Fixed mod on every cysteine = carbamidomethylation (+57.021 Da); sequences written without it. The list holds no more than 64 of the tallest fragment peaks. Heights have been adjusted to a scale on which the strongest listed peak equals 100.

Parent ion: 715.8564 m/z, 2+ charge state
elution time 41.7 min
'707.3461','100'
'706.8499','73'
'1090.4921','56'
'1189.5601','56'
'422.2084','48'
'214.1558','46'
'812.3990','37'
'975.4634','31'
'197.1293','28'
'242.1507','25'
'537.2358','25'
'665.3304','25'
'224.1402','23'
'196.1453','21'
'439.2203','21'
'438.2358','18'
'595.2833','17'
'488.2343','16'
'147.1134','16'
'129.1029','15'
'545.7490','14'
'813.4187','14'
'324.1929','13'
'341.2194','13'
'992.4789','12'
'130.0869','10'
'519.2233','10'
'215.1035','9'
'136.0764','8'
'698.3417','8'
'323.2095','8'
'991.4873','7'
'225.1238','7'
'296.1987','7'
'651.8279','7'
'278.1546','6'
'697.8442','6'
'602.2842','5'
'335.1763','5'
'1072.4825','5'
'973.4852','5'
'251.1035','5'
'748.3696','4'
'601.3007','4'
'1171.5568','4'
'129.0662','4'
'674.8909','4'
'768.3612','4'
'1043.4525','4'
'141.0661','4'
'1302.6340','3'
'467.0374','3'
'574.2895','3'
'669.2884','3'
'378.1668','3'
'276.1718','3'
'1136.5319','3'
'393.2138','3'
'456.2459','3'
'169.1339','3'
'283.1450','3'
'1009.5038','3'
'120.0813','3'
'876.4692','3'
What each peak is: 147.1134 is y1+ +K | 278.1546 is y2+ +M | 335.1763 is y3+ +G | 422.2084 is y4+ +S | 537.2358 is y5+ +D | 665.3304 is y6+ +K | 812.3990 is y7+ +F | 975.4634 is y8+ +Y | 488.2343 is y8++ | 1090.4921 is y9+ +D | 545.7490 is y9++ | 1189.5601 is y10+ +V | 595.2833 is y10++ | 1302.6340 is y11+ +L | 651.8279 is y11++ | 242.1507 is b2+ +QL | 341.2194 is b3+ +V | 456.2459 is b4+ +D | 1009.5038 is b8+ | 129.1029 is y1-H2O+ | 130.0869 is y1-NH3+ | 519.2233 is y5-H2O+ | 1072.4825 is y9-H2O+ | 1171.5568 is y10-H2O+ | 224.1402 is b2-H2O+ | 225.1238 is b2-NH3+ | 323.2095 is b3-H2O+ | 324.1929 is b3-NH3+ | 438.2358 is b4-H2O+ | 439.2203 is b4-NH3+ | 601.3007 is b5-H2O+ | 602.2842 is b5-NH3+ | 748.3696 is b6-H2O+ | 876.4692 is b7-H2O+ | 991.4873 is b8-H2O+ | 992.4789 is b8-NH3+ | 1136.5319 is b10-NH3+ | 214.1558 is a2+ | 706.8499 is p-H2O++ | 707.3461 is p-NH3++ | 215.1035 is VD internal | 276.1718 is FK internal | 378.1668 is VDY internal | 120.0813 is imm(F) | 136.0764 is imm(Y)
Potential peptides:
#1 QLVDYFKDSGMK (secure)
Modifications: none; Calculated monoisotopic mass: 1429.6912 Da; Precursor mass error: +5.0 ppm; Explained intensity: 86%; Cleavages seen: 11 of 11; Taxon: Homo sapiens; Neutral mass: 1429.698 Da

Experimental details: The biological source of the sample is Homo sapiens. Digestion enzyme: trypsin. Peptides were fragmented with HCD.